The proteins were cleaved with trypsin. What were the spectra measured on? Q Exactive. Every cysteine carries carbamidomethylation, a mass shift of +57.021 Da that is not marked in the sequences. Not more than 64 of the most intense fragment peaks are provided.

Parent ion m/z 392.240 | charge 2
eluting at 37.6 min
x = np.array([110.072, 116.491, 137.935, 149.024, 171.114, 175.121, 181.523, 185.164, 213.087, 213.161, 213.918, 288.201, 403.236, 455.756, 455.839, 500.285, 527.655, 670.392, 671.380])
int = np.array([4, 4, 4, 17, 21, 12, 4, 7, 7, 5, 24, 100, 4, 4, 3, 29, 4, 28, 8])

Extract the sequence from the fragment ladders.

The precursor's neutral mass is 782.465 Da, given m/z 392.240 and charge 2+.

Stepping through the y ions from the C-terminus, beginning from water plus a proton (19.018):
y1 175.121: +156.103 = R
y2 288.201: +113.080 = L/I
y3 403.236: +115.035 = D
y4 500.285: +97.049 = P
y6 670.392: +170.107 = a gap, perhaps A + V, or G + L/I
Taking the last y ion from MH+ leaves 113.08 = L/I

Reading, N- to C-terminus: L[170.107 Da]PDLR (unresolved stretches are given as masses). I and L are not distinguished.

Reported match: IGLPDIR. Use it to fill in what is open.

Gap 170.107 -> GL (170.106)
Peptide mass: 782.465 Da (calculated).

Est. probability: 0.99
Labelled peaks: b2 at 171.114 | y1 at 175.121 | int PD at 213.087 | y2 at 288.201 | y3 at 403.236 | y4 at 500.285 | y6 at 670.392